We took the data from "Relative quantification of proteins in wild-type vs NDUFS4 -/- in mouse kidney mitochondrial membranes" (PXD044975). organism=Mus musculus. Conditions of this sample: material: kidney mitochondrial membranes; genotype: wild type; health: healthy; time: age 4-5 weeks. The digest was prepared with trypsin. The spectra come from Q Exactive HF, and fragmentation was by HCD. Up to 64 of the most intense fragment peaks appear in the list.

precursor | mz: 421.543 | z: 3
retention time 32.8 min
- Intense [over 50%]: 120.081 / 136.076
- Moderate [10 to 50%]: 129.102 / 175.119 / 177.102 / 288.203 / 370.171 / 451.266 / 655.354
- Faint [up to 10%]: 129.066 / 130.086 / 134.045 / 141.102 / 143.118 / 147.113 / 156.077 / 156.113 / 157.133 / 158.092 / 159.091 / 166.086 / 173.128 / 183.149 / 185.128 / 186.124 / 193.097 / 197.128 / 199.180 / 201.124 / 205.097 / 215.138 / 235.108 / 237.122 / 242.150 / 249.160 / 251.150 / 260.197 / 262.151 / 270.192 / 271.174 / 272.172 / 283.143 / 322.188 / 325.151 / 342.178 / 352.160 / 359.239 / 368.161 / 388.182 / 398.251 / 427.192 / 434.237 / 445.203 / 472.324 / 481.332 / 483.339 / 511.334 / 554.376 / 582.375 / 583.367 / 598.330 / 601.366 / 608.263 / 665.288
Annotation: 175.12 y1 +R, 288.20 y2 +L, 451.27 y3 +Y, 598.33 y4 +F, 655.35 y5 +G, 186.12 b2 +KG, 388.18 b4 +SN(+0.98), 445.20 b5 +G, 608.26 b6 +Y, 665.29 b7 +G, 158.09 y1-NH3, 270.19 y2-H2O, 271.17 y2-NH3, 434.24 y3-NH3, 370.17 b4-H2O, 427.19 b5-H2O, 177.10 internal-GF-CO, 205.10 internal-GF, 368.16 internal-YGF, 120.08 imm(F), 136.08 imm(Y)
Plausible peptides: {"KGSN(+0.98)GYGFYLR": 0.98}
Modifications: deamidation on N4
Bond coverage: 8 of 10